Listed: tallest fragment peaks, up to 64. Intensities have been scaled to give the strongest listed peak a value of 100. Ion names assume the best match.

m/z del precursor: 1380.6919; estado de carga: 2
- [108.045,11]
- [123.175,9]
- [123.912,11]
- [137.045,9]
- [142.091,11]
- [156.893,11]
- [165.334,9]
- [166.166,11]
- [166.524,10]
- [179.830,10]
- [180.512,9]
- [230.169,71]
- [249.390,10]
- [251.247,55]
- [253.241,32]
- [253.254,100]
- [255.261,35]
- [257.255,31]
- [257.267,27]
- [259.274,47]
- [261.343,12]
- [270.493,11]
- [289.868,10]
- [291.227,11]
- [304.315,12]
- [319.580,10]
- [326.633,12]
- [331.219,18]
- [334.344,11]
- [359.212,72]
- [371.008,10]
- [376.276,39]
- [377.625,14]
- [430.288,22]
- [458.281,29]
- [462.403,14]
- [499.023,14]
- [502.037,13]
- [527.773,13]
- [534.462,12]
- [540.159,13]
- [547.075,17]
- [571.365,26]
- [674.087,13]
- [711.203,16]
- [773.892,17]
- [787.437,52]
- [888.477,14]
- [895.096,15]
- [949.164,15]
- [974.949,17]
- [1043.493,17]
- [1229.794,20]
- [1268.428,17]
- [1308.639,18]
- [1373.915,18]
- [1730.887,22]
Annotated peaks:
376.276  y(1)
359.212  b(1)
458.281  b(2)
571.365  b(3)
787.437  b(5)
888.477  b(6)
331.219  a(1)
430.288  a(2)
230.169  cleaved tag
Best match: [TMT6plex]-EVLTDTC[Carbamidomethyl]WALSYLTDGTNDK[TMT6plex]
Chance of being right: 90%
Chemical formula: C115[13C]8H192N26[15N]2O41S | Monoisotopic mass: 2759.3730 Da | Error: -1.3 ppm | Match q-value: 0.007 | Protein match: Importin subunit alpha (MGAL_10B076265, A0A8B6CGX8) | Organism: Mytilus galloprovincialis | Measured neutral mass: 2759.369 Da | Residues the ladder does not order: T4-D5, C7-D19

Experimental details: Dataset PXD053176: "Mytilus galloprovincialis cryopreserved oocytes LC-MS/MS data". The biological source of the sample is Mytilus galloprovincialis. Experimental condition: material: oocytes; multiplexed conditions: seawater control, DMSO 1.5 M, ethylene glycol 1.5 M, each cryoprotectant with flash freezing or monitored slow freezing; fraction: 5. Proteolysis: trypsin. Instrument: LTQ Orbitrap Elite.